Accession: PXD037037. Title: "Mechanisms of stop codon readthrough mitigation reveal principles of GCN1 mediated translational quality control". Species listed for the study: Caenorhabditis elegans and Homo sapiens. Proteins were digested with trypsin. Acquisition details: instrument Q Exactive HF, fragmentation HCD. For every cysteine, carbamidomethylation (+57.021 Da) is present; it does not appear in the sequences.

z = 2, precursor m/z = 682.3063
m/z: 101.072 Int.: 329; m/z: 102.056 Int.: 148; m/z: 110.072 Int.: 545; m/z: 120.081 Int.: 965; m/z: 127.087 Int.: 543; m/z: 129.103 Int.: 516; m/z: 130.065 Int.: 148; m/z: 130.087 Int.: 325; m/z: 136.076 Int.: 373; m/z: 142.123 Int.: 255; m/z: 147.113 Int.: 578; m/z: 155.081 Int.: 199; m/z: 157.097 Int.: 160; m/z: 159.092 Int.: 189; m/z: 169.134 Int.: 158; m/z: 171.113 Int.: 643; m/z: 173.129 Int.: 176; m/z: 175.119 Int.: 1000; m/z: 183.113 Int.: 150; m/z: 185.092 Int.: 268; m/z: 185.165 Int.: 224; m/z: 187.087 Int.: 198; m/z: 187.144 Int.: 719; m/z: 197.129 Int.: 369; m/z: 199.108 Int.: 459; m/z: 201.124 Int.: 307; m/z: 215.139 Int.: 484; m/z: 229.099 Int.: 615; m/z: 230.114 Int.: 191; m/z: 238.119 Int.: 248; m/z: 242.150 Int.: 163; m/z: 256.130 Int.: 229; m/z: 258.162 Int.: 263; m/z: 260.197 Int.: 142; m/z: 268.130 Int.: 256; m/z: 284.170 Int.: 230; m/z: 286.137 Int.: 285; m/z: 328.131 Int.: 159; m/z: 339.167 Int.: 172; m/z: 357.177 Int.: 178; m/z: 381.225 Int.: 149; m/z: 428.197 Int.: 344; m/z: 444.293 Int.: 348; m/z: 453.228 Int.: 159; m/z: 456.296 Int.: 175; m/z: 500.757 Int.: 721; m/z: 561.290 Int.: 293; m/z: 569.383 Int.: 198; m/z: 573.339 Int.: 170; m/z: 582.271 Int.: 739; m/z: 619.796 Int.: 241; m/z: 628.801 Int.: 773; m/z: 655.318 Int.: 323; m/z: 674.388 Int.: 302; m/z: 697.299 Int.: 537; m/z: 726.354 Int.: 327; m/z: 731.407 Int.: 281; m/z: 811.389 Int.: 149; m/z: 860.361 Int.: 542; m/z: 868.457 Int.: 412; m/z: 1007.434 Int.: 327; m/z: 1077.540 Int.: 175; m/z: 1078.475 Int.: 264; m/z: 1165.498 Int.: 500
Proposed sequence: TPSAFYN(+0.98)EFMR
Confidence: near certain
Lower-ranked matches: none
Calculated monoisotopic mass: 1362.5914 Da
Precursor mass error: +4.8 ppm
Explained intensity: 36%
Bonds covered: 8 of 10
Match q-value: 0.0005
Taxon: Caenorhabditis elegans
Order not fixed by the main ion series: T1-P2, F9-M10
Fragment ions: {"175.119": "y1", "453.228": "y3", "582.271": "y4", "697.299": "y5", "860.361": "y6", "1007.434": "y7", "1078.475": "y8", "1165.498": "y9", "199.108": "b2", "286.137": "b3", "357.177": "b4", "268.130": "b3-H2O", "339.167": "b4-H2O", "171.113": "a2", "238.119": "int. PSA-H2O", "256.130": "int. PSA", "102.056": "imm(E)", "120.081": "imm(F)", "136.076": "imm(Y)"}